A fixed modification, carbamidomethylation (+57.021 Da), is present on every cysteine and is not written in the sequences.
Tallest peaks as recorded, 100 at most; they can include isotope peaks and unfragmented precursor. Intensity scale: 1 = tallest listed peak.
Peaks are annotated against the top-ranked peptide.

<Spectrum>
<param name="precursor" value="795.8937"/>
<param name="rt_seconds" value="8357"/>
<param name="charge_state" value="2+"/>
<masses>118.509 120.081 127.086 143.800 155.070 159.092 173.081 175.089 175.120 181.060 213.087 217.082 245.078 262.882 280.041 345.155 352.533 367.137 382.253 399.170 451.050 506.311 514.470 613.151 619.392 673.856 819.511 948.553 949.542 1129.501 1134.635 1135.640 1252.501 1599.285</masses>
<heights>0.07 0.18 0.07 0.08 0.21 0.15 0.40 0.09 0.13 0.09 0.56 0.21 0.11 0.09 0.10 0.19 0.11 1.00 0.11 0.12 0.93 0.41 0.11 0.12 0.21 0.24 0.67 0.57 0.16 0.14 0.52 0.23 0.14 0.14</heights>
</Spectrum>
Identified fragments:
120.08,F immonium
159.09,W immonium
175.12,y1+
213.09,PD internal
217.08,a2+
245.08,b2+
399.17,PDW internal
506.31,y4+
619.39,y5+
673.86,y11++
819.51,y7+
948.55,y8+
1134.64,y9+
1135.64,y9+ isotope
Matches:
* DEPDWESLIFLAR (confidence 99%)
Mods: none
Elemental formula: C73H107N17O23
Precursor mass error: +0.2 ppm
Backbone bonds with an ion: 7 of 12
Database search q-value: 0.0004
Species: Mus musculus
Order taken from the database: D1-E2, P3-D4, S7-L8, F10-A12

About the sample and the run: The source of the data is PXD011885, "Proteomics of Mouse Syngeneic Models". The biological source of the sample is Mus musculus. Sample conditions: strain: A20; tumor type: B cell lymphoma; extract: membrane-enriched fraction. Protein cleavage by trypsin. The measurements used Q Exactive as the mass spectrometer and HCD for fragmentation.